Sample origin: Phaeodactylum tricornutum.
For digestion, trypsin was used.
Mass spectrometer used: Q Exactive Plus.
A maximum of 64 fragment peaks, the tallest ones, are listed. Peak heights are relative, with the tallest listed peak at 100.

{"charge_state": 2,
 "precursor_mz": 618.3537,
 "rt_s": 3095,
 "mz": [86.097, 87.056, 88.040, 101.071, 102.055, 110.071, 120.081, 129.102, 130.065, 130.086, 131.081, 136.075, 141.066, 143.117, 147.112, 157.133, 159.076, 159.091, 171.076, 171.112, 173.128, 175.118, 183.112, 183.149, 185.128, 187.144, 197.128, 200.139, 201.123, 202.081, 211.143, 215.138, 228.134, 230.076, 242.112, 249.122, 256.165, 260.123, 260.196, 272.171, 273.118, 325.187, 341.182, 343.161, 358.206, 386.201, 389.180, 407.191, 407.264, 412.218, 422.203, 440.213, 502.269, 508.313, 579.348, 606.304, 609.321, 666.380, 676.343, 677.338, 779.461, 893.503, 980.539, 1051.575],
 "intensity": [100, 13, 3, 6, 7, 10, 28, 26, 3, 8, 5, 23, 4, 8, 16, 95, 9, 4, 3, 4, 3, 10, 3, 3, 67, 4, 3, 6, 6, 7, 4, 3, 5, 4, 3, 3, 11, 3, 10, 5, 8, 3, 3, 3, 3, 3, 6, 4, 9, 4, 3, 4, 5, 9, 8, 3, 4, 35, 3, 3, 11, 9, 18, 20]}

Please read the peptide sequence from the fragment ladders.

Converting the precursor at m/z 618.3537 (2+) to neutral mass gives 1234.693 Da.

y-ion ladder, read starting at the C-terminus, from H2O plus a proton (19.018):
y1 147.112: +128.094 = K
y2 260.196: +113.084 = L/I
y3 407.264: +147.068 = F
y4 508.313: +101.049 = T
y5 579.348: +71.035 = A
y6 666.380: +87.032 = S
y7 779.461: +113.081 = L/I
y8 893.503: +114.042 = N
y9 980.539: +87.036 = S
y10 1051.575: +71.036 = A
Mass difference, last y ion to MH+: 184.13 = tentatively A + L/I, order unknown

The b series goes from the N-terminus, and its starting value is a proton (1.007):
b2 185.128: +184.121 = tentatively A + L/I, order unknown
b3 256.165: +71.037 = A

Together the steps give <184.121>ASNLSATFLK, with each open stretch written as its mass. Any L could be I.

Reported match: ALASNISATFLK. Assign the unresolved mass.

184.121: AL, 184.121 by calculation
Total: 1234.692 Da calculated, 1234.693 Da from the precursor.

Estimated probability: 99%
Explained peaks: y1 = 147.112, y2 = 260.196, y3 = 407.264, y4 = 508.313, y5 = 579.348, y6 = 666.380, y7 = 779.461, y8 = 893.503, y9 = 980.539, y10 = 1051.575, b2 = 185.128, b3 = 256.165, y1-H2O = 129.102, y1-NH3 = 130.086, b4-H2O = 325.187, b5-NH3 = 440.213, a2 = 157.133, internal-AS-CO = 131.081, internal-AS-H2O = 141.066, internal-AS = 159.076, internal-IS-CO = 173.128, internal-IS-H2O = 183.112, internal-NI-CO = 200.139, internal-IS = 201.123, internal-SN = 202.081, internal-NI = 228.134, internal-SAT-H2O = 242.112, internal-TF = 249.122, internal-SAT = 260.123, internal-ASN = 273.118, internal-LASN = 386.201, internal-SATF = 407.191, immonium L/I = 86.097, immonium N = 87.056, immonium F = 120.081